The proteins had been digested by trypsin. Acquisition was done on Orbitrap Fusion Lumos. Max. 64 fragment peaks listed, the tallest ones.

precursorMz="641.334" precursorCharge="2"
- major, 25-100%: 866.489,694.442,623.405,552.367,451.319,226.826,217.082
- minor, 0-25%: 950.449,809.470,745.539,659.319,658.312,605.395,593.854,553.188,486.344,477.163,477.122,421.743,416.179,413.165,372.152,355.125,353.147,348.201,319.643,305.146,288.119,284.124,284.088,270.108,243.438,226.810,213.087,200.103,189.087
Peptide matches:
- TDAQGDAATK(+304.21) (0.99)
Modifications: a TMTpro tag on K10; Elemental formula: C46[13C]7H89N13[15N]2O21; Source protein: Type II secretion system protein J (Bd1588, Q6MMN8); Residues: 226-235; Taxon: Bdellovibrio bacteriovorus; Precursor neutral mass: 1280.653 Da
Fragment annotation: 189.09 [a2]; 200.10 [int(AQ)]; 217.08 [b2]; 270.11 [b3-H2O]; 288.12 [b3]; 372.15 [int(DAQG)]; 416.18 [b4]; 451.32 [y1]; 552.37 [y2]; 605.40 [y3-H2O]; 623.41 [y3]; 694.44 [y4]; 809.47 [y5]; 866.49 [y6]